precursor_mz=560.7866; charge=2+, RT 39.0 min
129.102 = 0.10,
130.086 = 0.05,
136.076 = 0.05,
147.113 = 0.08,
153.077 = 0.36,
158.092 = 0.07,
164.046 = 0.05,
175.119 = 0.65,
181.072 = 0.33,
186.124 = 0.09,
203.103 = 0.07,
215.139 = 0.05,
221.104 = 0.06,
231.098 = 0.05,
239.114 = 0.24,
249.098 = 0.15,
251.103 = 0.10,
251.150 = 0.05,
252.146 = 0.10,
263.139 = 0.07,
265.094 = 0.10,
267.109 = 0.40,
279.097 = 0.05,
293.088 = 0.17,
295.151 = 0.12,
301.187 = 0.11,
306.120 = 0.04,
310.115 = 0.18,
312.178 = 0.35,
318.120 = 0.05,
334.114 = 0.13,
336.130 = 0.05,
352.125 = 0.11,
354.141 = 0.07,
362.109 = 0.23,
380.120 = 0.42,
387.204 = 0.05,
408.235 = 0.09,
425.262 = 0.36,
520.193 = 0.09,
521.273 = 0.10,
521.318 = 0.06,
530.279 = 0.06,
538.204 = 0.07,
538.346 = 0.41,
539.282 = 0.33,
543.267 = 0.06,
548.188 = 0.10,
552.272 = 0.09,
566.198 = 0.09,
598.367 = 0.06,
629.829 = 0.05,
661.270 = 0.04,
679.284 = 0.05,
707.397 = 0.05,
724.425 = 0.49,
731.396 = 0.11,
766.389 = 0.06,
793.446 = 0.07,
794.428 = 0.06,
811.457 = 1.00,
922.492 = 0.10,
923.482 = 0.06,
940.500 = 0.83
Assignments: 175.12: y1, 312.18: y2, 425.26: y3, 538.35: y4, 724.43: y5, 811.46: y6, 940.50: y7, 181.07: b1, 310.12: b2, 158.09: y1-NH3, 295.15: y2-NH3, 408.24: y3-NH3, 521.32: y4-NH3, 707.40: y5-NH3, 793.45: y6-H2O, 794.43: y6-NH3, 922.49: y7-H2O, 923.48: y7-NH3, 153.08: a1, 552.27: parent-NH3^2+, 251.15: int. LH, 387.20: int. SWL
Assignment: (carb)-HESWLLHR
Conf.: 99%
Close rivals: n/a
Monoisotopic mass: 1119.5574 Da | Error: +1.1 ppm | Backbone bonds with an ion: 7 of 7 | Source protein: Deoxycytidine kinase (DCK, P27707) | Residues: 212-219 | Neutral mass: 1119.559 Da | Stretches of unproven order: none

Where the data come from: This one is from Homo sapiens. The sample: clinical group: histologically normal; time: adult; material: CD4+ T cells; extract: basic reversed-phase peptide fractionation; method: basic reversed-phase fractionation, LTQ Orbitrap Elite; fraction: 10. Digestion was done with trypsin. How were the ions fragmented? By HCD.